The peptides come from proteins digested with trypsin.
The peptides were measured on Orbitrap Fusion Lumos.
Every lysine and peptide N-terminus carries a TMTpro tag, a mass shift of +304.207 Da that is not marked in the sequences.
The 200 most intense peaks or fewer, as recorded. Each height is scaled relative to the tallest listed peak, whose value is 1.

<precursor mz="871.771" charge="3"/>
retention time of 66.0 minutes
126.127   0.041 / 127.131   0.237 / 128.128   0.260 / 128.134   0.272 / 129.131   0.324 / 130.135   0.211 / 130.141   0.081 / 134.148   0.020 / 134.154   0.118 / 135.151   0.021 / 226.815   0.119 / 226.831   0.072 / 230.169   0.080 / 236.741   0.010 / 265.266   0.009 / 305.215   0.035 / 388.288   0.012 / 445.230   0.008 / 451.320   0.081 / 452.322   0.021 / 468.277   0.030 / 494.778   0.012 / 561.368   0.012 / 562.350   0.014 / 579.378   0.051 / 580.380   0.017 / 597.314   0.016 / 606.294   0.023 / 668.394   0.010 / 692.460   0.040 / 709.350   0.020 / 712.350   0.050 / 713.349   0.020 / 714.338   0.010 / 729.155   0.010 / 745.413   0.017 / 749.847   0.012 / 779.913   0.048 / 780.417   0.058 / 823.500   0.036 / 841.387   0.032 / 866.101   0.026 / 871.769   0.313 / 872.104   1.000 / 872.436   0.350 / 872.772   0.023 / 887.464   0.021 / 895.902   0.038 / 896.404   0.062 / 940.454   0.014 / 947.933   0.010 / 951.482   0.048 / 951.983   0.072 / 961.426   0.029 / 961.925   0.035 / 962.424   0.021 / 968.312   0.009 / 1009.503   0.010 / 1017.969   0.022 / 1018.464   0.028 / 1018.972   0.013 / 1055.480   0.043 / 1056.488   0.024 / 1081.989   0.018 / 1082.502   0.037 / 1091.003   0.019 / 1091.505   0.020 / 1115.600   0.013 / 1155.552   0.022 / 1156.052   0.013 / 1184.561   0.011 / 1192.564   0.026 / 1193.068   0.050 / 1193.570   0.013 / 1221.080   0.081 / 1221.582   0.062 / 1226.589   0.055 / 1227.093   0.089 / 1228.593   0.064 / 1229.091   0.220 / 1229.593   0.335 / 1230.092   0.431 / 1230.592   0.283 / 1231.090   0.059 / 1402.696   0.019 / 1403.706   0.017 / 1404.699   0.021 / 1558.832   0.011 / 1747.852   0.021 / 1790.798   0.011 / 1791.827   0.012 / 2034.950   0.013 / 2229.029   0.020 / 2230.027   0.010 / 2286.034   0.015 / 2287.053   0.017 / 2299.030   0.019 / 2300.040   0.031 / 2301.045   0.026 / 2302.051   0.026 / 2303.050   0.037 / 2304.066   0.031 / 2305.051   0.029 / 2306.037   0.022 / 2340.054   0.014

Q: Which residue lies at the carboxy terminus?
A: Lysine (K)

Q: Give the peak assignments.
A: 451.32 y1 +K | 579.38 y2 +Q | 692.46 y3 +L | 823.50 y4 +M | 1115.60 y6 +YE | 1402.70 y9 +ESA | 1558.83 y10 +R | 779.91 y10²⁺ | 951.48 y13²⁺ +EVD | 468.28 b1 +Y | 597.31 b2 +E | 712.35 b3 +D | 841.39 b4 +E | 940.45 b5 +V | 1055.48 b6 +D | 606.29 b7²⁺ +R | 714.34 b9²⁺ +ES | 749.85 b10²⁺ +A | 1790.80 b12 +YE | 895.90 b12²⁺ | 961.43 b13²⁺ +M | 2034.95 b14 +L | 1017.97 b14²⁺ | 1081.99 b15²⁺ +Q | 561.37 y2-H2O | 562.35 y2-NH3 | 866.10 prec-NH3³⁺ | 871.77 prec³⁺ | 305.22 intact tag | 126.13 reporter | 127.13 reporter | 128.13 reporter | 128.13 reporter | 129.13 reporter | 130.14 reporter | 130.14 reporter | 134.15 reporter | 134.15 reporter | 135.15 reporter | 452.32 y1 13C | 580.38 y2 13C | 713.35 b3 13C | 780.42 y10²⁺ 13C | 896.40 b12²⁺ 13C | 951.98 y13²⁺ 13C | 961.93 b13²⁺ 13C | 962.42 b13²⁺ 13C2 | 1018.46 b14²⁺ 13C | 1018.97 b14²⁺ 13C2 | 1056.49 b6 13C | 1403.71 y9 13C | 1404.70 y9 13C2

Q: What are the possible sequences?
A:
1. YEDEVDRESAYEMLQK - very strong